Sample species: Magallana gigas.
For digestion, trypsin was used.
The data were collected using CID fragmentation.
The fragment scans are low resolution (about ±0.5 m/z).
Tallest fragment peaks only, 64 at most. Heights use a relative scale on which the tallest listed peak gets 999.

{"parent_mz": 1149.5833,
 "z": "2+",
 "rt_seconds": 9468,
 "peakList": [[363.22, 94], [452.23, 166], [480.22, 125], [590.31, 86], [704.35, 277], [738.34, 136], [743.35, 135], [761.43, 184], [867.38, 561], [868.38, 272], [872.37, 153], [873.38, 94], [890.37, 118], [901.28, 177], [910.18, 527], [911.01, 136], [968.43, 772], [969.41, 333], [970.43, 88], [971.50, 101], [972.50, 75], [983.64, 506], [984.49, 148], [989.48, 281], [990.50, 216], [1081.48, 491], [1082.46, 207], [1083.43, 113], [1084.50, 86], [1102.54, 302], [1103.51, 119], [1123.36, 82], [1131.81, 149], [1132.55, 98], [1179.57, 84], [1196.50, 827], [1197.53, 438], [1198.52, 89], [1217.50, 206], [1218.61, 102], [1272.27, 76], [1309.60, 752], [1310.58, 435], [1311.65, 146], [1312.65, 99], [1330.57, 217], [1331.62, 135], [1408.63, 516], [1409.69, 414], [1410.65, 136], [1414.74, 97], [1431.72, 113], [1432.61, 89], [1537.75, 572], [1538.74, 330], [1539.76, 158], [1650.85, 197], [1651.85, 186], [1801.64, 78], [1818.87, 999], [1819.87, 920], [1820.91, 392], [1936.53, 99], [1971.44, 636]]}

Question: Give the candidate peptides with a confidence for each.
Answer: GFGAFPALEVLDLTYNNLSEK
Match confidence: confident, 99%

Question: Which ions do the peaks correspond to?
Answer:
ion	m/z
y16	1818.87
y16 13C	1819.87
y10	1196.50
y8	968.43
y11	1309.60
y13	1537.75
y7	867.38
y16 2+	910.18
y12	1408.63
y17 2+	983.64
y9	1081.48
y10 13C	1197.53
y11 13C	1310.58
y12 13C	1409.69
y8 13C	969.41
y13 13C	1538.74
b11	1102.54
b10	989.48
y6	704.35
y7 13C	868.38
b13	1330.57
b10 13C	990.50
y9 13C	1082.46
b12	1217.50
y14	1650.85
y14 13C	1651.85
b8	761.43
a5	452.23
b9-H2O	872.37
b8-H2O	743.35
b13 13C	1331.62
b5	480.22
b11 13C	1103.51
b9	890.37
b14	1431.72
b12 13C	1218.61
b10-H2O	971.50
b9-H2O 13C	873.38
y3	363.22
b14 13C	1432.61
y5	590.31
y10-NH3	1179.57
b10-H2O 13C	972.50